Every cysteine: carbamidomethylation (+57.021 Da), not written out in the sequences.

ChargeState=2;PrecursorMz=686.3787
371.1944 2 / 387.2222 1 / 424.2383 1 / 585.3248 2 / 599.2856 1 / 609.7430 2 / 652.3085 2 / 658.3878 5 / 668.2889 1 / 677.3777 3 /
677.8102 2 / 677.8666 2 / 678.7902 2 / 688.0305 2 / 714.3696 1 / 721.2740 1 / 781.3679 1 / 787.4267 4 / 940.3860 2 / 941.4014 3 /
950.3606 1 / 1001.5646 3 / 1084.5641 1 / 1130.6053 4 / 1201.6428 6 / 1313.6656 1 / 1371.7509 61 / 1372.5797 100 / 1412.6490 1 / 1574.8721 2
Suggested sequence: VAAEK(hib)EQELLR - tentative
Observed mass: 1370.743 Da
Peak annotations: 1371.7509 -> p; 1201.6428 -> y9; 658.3878 -> y5; 787.4267 -> y6; 1130.6053 -> y8; 1001.5646 -> y7; 677.3777 -> p-H2O^2; 585.3248 -> b5; 371.1944 -> b4; 677.8666 -> p-NH3^2; 1084.5641 -> b9; 714.3696 -> b6

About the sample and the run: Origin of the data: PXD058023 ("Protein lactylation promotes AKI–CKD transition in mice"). The sample was obtained from Mus musculus. Sample conditions: material: kidney. enzyme=trypsin. Tandem mass spectra were obtained on timsTOF Pro. Peaks come from MaxQuant's processed lists, in which most multiply charged fragments are given as 1+.